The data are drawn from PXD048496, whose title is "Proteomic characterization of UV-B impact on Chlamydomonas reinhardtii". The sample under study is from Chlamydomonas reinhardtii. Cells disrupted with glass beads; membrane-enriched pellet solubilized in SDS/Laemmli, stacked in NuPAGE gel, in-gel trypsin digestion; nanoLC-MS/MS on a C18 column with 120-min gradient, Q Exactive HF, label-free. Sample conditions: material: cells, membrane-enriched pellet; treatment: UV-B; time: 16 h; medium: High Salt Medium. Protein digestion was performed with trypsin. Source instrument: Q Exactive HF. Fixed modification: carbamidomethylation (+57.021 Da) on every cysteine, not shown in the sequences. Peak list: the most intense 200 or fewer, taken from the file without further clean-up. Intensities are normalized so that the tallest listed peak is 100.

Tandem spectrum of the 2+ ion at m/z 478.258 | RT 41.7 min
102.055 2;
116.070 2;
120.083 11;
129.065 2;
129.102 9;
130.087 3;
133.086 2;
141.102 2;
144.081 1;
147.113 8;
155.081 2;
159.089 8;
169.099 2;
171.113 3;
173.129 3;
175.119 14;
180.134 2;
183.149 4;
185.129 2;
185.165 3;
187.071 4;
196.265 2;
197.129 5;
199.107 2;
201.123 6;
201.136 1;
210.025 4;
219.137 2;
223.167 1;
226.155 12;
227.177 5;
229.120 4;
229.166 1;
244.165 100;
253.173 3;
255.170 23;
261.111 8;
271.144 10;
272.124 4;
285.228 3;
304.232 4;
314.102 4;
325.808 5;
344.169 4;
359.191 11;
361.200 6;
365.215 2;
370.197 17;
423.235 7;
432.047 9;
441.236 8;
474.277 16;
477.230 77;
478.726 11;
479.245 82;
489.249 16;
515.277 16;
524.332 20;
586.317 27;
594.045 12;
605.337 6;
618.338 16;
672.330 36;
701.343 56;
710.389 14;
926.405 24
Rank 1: [+27.9949]-LLDAGVDPK
Match probability: 0.85
Also possible: n/a
PTMs: formylation on the N-terminus; Cleavages seen: 6 of 8; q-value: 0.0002; Source protein: Photosystem I P700 chlorophyll a apoprotein A1 (psaA, P12154); Protein positions: 227-235; Organism: Chlamydomonas reinhardtii; Precursor neutral mass: 954.501 Da; Residues the ladder does not order: L1-L2, G5-V6
Labelled peaks:
147.113: y1
244.165: y2
359.191: y3
515.277: y5
586.317: y6
701.343: y7
255.170: b2
370.197: b3
441.236: b4
129.102: y1-H2O
130.087: y1-NH3
226.155: y2-H2O
227.177: a2
129.065: int(AG)
187.071: int(DA)
201.123: int(LD-CO)
229.120: int(LD)
272.124: int(GVD)